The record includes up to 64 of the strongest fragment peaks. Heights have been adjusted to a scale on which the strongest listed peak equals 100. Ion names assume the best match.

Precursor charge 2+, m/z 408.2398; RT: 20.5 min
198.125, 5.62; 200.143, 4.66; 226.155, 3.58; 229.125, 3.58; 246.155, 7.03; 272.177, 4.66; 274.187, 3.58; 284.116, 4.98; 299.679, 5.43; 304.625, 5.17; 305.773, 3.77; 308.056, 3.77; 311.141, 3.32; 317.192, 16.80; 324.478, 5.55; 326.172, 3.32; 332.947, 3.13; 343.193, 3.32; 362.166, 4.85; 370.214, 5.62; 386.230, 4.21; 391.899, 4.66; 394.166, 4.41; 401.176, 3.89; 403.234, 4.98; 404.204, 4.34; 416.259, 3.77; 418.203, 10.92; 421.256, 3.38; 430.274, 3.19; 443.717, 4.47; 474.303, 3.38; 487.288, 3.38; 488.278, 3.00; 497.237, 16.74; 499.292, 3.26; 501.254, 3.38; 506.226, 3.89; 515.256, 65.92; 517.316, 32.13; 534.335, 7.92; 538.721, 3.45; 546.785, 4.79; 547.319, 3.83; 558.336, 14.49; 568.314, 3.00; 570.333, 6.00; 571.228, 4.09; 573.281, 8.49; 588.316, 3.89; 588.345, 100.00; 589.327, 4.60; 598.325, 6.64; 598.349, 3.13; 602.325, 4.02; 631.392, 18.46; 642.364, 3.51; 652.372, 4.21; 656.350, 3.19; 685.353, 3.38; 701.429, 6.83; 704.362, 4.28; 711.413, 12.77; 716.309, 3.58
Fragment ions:
200.143 a2
246.155 y2
317.192 y3
430.274 y4
499.292 b5
517.316 y5
570.333 b6
588.345 y6
701.429 y7
Proposed peptide: NIASIAAR
P(correct): 99%
Elemental formula: C34H62N12O11 | Calculated mass: 814.4661 Da | Bond coverage: 6 of 7 | Organism: Caulobacter vibrioides | Observed mass: 814.465 Da | Residues the ladder does not order: A7-R8

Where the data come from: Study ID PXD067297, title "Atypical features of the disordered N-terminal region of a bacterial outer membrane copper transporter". Origin (species): Caulobacter vibrioides NA1000. Conditions of this sample: strain: NA1000; medium: PYE. Proteolysis: trypsin. The data come from timsTOF Pro.